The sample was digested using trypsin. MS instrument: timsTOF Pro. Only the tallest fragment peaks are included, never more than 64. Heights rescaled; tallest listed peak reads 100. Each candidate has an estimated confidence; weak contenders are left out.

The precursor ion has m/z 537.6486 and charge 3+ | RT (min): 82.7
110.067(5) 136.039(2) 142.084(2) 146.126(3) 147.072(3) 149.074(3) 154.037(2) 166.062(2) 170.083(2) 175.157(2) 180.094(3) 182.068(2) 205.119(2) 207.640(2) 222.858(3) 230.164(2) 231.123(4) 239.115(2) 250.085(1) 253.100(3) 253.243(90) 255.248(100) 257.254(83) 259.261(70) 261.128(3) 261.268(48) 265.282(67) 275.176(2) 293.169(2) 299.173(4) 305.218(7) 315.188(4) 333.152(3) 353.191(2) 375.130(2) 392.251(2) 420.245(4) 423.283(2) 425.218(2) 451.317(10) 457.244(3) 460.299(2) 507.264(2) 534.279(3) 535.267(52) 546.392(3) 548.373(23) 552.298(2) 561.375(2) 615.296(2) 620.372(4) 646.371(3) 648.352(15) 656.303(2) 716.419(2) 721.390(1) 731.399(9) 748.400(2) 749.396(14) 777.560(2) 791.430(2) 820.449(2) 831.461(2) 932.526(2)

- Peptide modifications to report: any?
  Yes, it bears a TMTpro tag on the N-terminus and a TMTpro tag on K9.

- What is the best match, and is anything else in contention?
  {"(+304.21)-DDLTVTNPK(+304.21)": "fairly high, 95%"}

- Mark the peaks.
  451.317 → y1 +K(+304.21)
548.373 → y2 +P
420.245 → b1 +(+304.21)-D
535.267 → b2 +D
648.352 → b3 +L
749.396 → b4 +T
731.399 → b4-H2O
392.251 → a1
507.264 → a2

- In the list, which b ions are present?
  b1, b2, b3 and b4.

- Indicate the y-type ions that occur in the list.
  y1 and y2.

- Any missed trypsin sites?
  It has none.